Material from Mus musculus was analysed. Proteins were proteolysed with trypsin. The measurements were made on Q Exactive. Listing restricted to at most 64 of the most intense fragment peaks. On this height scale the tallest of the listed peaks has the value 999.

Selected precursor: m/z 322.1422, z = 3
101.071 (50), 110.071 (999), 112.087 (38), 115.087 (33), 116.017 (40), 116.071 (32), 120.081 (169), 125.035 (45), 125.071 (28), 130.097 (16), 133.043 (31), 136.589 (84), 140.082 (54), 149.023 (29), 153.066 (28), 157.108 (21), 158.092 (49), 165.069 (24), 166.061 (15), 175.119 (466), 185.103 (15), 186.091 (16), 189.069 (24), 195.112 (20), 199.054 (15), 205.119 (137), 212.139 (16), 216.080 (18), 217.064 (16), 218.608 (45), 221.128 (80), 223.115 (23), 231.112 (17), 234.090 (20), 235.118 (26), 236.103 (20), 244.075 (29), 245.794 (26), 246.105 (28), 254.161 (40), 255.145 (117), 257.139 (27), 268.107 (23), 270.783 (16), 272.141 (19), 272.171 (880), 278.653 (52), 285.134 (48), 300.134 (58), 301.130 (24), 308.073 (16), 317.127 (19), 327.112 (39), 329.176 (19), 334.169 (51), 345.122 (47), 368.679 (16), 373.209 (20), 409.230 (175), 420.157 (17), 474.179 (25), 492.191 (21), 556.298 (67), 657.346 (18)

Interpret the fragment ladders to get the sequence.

The precursor is at m/z 322.1422, its charge is 3+, and its neutral mass is 963.405 Da.

Reading the y ions from the C-terminus, with water plus a proton (19.018) as the start:
y1 175.119: +156.101 = R
y2 272.171: +97.052 = P
y3 409.230: +137.059 = H
y4 556.298: +147.068 = F
y5 657.346: +101.048 = T
Step from the last y ion to MH+: 307.07 = a gap (could be C(+57.02) + M(+15.99), in either order)

Putting the steps together: (307.07 Da)TFHPR. This is not a full sequence.

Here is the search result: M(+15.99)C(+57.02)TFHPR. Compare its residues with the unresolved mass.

The gap of 307.07 is M(+15.99)C(+57.02), calculated 307.066.
Calculated mass 963.405 Da; observed 963.405 Da.

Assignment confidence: firm, 99%
Fragment assignments:
- imm H, 110.07
- imm R-NH3, 112.09
- imm F, 120.08
- imm C(cam), 133.04
- y(2)^2, 136.59
- y(1)-H2O, 157.11
- y(1)-NH3, 158.09
- y(1), 175.12
- y(3)^2, 205.12
- int(HP), 235.12
- b(2)-CH4SO, 244.08
- y(2)-H2O, 254.16
- y(2)-NH3, 255.15
- int(FH-CO), 257.14
- y(2), 272.17
- y(4)^2, 278.65
- int(FH), 285.13
- b(2), 308.07
- y(5)^2, 329.18
- b(3)-CH4SO, 345.12
- y(3), 409.23
- b(4)-CH4SO, 492.19
- y(4), 556.30
- y(5), 657.35